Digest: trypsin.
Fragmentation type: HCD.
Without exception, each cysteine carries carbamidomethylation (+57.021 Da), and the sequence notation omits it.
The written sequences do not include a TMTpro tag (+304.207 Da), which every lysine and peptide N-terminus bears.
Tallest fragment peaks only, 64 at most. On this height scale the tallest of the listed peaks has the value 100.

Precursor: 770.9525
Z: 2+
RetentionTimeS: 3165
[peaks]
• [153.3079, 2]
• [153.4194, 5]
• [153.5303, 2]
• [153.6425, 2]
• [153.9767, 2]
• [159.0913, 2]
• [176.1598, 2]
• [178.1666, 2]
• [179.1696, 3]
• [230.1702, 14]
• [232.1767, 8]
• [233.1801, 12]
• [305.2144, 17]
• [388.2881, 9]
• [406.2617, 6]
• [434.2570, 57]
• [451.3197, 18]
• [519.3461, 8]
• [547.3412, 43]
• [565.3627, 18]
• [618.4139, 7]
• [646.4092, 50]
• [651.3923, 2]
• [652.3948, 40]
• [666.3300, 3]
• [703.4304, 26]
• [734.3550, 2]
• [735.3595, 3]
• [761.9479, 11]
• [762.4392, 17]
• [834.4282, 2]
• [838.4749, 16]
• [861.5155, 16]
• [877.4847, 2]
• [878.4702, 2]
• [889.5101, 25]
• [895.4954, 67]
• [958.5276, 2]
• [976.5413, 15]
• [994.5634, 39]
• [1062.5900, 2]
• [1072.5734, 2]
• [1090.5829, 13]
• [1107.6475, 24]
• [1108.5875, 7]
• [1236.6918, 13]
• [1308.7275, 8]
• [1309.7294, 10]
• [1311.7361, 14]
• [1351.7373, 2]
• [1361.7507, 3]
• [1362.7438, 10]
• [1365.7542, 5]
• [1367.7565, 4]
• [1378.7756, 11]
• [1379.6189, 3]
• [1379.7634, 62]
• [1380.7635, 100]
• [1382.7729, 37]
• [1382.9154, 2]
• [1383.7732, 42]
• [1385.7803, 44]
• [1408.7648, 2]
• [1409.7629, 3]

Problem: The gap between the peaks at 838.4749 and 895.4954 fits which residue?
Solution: Gap 57.0205: glycine (G), residue mass 57.0215.

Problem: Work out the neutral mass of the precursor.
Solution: The value is 1539.890 Da, the product of (m/z − 1.00728) and 2.

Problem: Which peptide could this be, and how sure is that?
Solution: EIVGWSNK (almost certain)

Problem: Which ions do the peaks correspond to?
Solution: y5 895.4954 | b1 434.2570 | b3 646.4092 | b2 547.3412 | y3 652.3948 | y6 994.5634 | b4 703.4304 | b5 889.5101 | y7 1107.6475 | y1 451.3197 | y2 565.3627 | tag ion 305.2144 | prec-NH3(2+) 762.4392 | a5 861.5155 | y4 838.4749 | b6 976.5413 | b7 1090.5829 | prec-H2O(2+) 761.9479 | a2 519.3461 | a3 618.4139 | a1 406.2617 | b7-H2O 1072.5734 | imm W 159.0913 | a7 1062.5900 | b6-H2O 958.5276 | y5-H2O 877.4847 | y5-NH3 878.4702

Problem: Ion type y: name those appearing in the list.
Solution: y1, y2, y3, y4, y5, y6 and y7.

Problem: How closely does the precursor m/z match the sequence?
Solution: The computed m/z is 770.9526; the error is therefore -0.1 ppm.